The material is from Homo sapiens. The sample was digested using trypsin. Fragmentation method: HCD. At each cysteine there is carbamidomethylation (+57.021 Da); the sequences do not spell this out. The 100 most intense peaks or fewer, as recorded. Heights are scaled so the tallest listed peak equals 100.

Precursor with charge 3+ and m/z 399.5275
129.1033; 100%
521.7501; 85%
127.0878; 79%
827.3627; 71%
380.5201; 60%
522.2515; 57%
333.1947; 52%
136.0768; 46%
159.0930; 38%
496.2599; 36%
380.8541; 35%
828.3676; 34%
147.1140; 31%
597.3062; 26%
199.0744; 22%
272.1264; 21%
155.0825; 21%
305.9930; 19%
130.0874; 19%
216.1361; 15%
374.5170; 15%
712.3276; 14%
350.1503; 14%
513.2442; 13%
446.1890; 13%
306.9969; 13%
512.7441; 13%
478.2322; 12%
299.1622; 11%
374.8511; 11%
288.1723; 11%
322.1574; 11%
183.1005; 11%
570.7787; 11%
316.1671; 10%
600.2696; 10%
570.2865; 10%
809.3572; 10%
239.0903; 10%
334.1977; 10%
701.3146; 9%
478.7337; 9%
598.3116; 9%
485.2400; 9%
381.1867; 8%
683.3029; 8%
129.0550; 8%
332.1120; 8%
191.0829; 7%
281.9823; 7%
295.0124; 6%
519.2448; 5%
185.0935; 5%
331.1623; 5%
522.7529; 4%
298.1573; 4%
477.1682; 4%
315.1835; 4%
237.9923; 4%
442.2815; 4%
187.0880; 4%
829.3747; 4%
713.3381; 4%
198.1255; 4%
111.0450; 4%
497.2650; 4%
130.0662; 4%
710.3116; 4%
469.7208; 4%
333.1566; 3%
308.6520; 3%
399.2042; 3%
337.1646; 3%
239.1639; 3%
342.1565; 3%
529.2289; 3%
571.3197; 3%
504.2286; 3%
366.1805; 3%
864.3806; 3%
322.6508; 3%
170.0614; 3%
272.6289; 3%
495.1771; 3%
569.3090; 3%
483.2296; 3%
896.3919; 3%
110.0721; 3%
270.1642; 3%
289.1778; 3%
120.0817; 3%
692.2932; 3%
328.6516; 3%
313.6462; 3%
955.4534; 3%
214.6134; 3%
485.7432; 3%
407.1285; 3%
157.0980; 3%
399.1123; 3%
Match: GPSKDDTYWK
Posterior probability: 0.99
Other possibilities: none
Modifications: none; Chemical formula: C54H77N13O18; Organism: Homo sapiens
Peak labels: {"147.1140": "y1", "333.1947": "y2", "496.2599": "y3", "597.3062": "y4", "712.3276": "y5", "827.3627": "y6", "955.4534": "y7", "478.2322": "y7++", "521.7501": "y8++", "380.5201": "y9+++", "155.0825": "b2", "485.2400": "b5", "600.2696": "b6", "701.3146": "b7", "864.3806": "b8", "129.1033": "y1-H2O", "130.0874": "y1-NH3", "315.1835": "y2-H2O", "316.1671": "y2-NH3", "809.3572": "y6-H2O", "469.7208": "y7-NH3++", "512.7441": "y8-H2O++", "683.3029": "b7-H2O", "342.1565": "b7-H2O++", "127.0878": "a2", "157.0980": "internal-PS-CO", "185.0935": "internal-PS", "198.1255": "internal-SK-H2O", "216.1361": "internal-SK", "322.1574": "internal-YW-CO", "331.1623": "internal-SKD", "332.1120": "internal-DDT", "350.1503": "internal-YW", "446.1890": "internal-SKDD", "495.1771": "internal-DDTY", "136.0768": "immonium Y", "159.0930": "immonium W", "334.1977": "y2 isotope", "380.8541": "y9+++ isotope", "381.1867": "y9+++ 2nd isotope", "478.7337": "y7++ isotope", "497.2650": "y3 isotope", "513.2442": "y8-H2O++ isotope", "522.2515": "y8++ isotope", "522.7529": "y8++ 2nd isotope", "598.3116": "y4 isotope", "828.3676": "y6 isotope", "829.3747": "y6 2nd isotope"}